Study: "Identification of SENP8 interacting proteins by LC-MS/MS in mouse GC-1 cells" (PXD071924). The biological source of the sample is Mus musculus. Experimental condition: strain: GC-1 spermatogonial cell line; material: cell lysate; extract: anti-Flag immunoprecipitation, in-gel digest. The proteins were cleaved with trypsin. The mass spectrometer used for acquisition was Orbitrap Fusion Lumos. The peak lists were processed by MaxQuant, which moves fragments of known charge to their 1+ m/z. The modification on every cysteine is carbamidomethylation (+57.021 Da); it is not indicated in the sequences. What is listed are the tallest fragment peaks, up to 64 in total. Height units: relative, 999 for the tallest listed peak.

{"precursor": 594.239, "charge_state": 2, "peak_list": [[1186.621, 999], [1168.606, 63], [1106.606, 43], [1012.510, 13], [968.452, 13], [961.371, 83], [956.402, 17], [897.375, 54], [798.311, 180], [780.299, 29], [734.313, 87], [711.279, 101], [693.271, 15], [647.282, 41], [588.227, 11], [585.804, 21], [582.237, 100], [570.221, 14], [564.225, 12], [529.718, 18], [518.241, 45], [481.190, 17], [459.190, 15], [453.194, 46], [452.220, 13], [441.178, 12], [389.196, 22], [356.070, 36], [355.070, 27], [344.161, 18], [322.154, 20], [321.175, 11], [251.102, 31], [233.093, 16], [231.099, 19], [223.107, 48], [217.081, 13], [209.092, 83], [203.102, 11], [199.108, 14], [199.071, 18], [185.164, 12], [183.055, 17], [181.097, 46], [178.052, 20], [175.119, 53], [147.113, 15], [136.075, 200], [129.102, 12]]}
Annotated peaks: immonium Y = 136.075, y1 = 175.119, a2 = 199.108, b2-18 = 209.092, y2 = 322.154, y3-64 = 389.196, y3 = 453.194, b4-18 = 459.190, y7(2+) = 481.190, y4-64 = 518.241, y8(2+) = 529.718, y4-18 = 564.225, y4 = 582.237, b5-18 = 588.227, y5-64 = 647.282, y5-18 = 693.271, y5 = 711.279, y6-64 = 734.313, y6-18 = 780.299, y6 = 798.311, y7-64 = 897.375, y7 = 961.371
Top candidate: EPYSEEMM(ox)R
How sure: probable
Other possibilities: EPYSEEM(ox)MR - unlikely
The peaks do not settle the modification site.
Monoisotopic mass: 1186.4635 Da
Bonds covered: 8 of 8
Taxon: Mus musculus
Precursor neutral mass: 1186.463 Da